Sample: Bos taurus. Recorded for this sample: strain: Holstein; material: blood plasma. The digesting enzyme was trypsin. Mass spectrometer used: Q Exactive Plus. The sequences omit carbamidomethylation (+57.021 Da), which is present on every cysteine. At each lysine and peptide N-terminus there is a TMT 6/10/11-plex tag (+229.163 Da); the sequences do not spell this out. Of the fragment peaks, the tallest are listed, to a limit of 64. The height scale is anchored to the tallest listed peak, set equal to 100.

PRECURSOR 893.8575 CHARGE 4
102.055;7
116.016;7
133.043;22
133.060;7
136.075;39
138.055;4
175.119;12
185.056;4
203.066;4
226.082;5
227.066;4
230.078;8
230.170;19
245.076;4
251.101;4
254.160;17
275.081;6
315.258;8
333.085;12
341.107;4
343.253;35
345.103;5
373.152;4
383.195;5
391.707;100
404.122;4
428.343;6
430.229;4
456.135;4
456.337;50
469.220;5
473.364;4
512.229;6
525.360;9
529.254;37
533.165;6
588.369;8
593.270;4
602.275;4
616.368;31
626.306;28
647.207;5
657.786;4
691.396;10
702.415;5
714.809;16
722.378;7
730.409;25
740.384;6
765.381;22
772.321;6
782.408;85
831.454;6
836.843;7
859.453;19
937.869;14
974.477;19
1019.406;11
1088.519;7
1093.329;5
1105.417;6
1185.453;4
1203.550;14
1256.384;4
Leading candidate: LLCNEDNDCGDYSDEDNCEQDPRPPCR
Estimated confidence: 0.99
Theoretical neutral mass: 3571.4184 Da
Precursor mass error: -4.9 ppm
Matched intensity: 85%
Backbone bonds with an ion: 18 of 26
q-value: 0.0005
From protein: Complement component C9 (C9, Q3MHN2)
Location: 115-141
Protein's organism: Bos taurus
Observed mass: 3571.401 Da
Order not fixed by the main ion series: G10-D11, S13-D14, C18-D21, P22-R23, P24-C26
Assigned peaks:
- 175.119: y1
- 529.254: y4
- 782.408: y6
- 391.707: y6^2+
- 657.786: y10^2+
- 714.809: y11^2+
- 772.321: y12^2+
- 836.843: y13^2+
- 937.869: y15^2+
- 1019.406: y16^2+
- 1105.417: y18^2+
- 343.253: b1
- 456.337: b2
- 616.368: b3
- 730.409: b4
- 859.453: b5
- 974.477: b6
- 1088.519: b7
- 1203.550: b8
- 512.229: y4-17
- 765.381: y6-17
- 383.195: y6-17^2+
- 315.258: a1
- 428.343: a2
- 588.369: a3
- 702.415: a4
- 831.454: a5
- 185.056: int. SD-18
- 203.066: int. SD
- 227.066: int. ED-18
- 230.078: int. DN
- 245.076: int. ED
- 251.101: int. YS
- 254.160: int. PR
- 275.081: int. CN
- 333.085: int. DCG
- 345.103: int. DND
- 404.122: int. CNE
- 533.165: int. CEQD
- 102.055: imm(E)
- 133.043: imm(C(cam))
- 136.075: imm(Y)
- 230.170: tag ion